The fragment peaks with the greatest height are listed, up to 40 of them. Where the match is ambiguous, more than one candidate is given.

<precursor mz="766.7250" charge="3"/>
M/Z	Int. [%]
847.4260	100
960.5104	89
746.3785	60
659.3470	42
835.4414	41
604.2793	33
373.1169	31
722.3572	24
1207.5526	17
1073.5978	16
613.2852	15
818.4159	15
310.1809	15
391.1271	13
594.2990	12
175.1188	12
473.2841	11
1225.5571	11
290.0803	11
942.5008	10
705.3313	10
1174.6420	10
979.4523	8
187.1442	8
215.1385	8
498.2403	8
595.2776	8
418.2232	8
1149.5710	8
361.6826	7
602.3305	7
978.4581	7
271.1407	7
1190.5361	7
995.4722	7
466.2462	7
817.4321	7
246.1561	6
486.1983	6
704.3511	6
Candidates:
#1 QSHIQQIC[+57.0215]ETILTSGENLAR - confident, 99%
Molecular formula: C95H160N30O34S
Calculated monoisotopic mass: 2297.1434 Da
Share of listed intensity explained: 91%
Backbone bonds with an ion: 14 of 19
Protein match: Glutathione S-transferase LANCL1 (LANCL1, O43813)
Location: 176-195
Assignments: 175.1188 y1+ | 187.1442 int(TI-CO) | 215.1385 int(TI) | 246.1561 y2+ | 290.0803 int(C[+57.0215]E) | 361.6826 b6++ | 373.1169 int(C[+57.0215]ET-H2O) | 391.1271 int(C[+57.0215]ET) | 418.2232 b7++ | 473.2841 y4+ | 498.2403 b8++ | 594.2990 b5+ | 602.3305 y5+ | 604.2793 b10-H2O++ | 613.2852 b10++ | 659.3470 y6+ | 704.3511 b6-H2O+ | 705.3313 b6-NH3+ | 722.3572 b6+ | 746.3785 y7+ | 817.4321 b7-H2O+ | 818.4159 b7-NH3+ | 835.4414 b7+ | 847.4260 y8+ | 942.5008 y9-H2O+ | 960.5104 y9+ | 995.4722 b8+ | 1073.5978 y10+ | 1149.5710 parent++ | 1174.6420 y11+ | 1207.5526 b10-H2O+ | 1225.5571 b10+

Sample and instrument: Sampled organism(s): Homo sapiens. Method used for fragmentation: HCD.